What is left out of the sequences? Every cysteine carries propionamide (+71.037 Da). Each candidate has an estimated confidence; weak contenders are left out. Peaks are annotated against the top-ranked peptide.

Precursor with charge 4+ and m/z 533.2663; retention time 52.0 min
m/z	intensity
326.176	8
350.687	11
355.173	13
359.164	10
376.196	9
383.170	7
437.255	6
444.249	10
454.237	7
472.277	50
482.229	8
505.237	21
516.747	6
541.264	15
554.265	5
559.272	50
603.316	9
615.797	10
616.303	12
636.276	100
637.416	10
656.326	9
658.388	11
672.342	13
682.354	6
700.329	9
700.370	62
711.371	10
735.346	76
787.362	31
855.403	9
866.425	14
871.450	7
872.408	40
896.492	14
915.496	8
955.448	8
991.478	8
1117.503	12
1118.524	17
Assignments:
  376.20 y4
  505.24 y5 +E
  636.28 y6 +M
  735.35 y7 +V
  872.41 y8 +H
  1117.50 y11 +SGT
  615.80 y12²⁺ +L
  672.34 y13²⁺ +L
  444.25 b4
  559.27 b5 +D
  656.33 b6 +P
  787.36 b7 +M
  359.16 y4-NH3
  955.45 y9-H2O
  541.26 b5-H2O
  383.17 internal SGTH
  616.30 y12²⁺ iso1
Sequence: SLDKDPMLLSGTHVMEGSGR (0.99)
Mods: none
Share of listed intensity explained: 58%
Cleavages seen: 11 of 19
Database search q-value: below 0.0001

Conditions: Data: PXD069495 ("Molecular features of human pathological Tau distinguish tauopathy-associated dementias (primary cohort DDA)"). This sample is of Homo sapiens origin. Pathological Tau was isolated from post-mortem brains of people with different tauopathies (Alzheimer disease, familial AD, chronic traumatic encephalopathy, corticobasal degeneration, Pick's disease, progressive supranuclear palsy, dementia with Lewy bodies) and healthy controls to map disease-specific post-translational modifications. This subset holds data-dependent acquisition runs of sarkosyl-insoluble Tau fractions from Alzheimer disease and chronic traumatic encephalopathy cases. Proteolytic enzyme: trypsin. For these measurements the instrument was timsTOF Pro.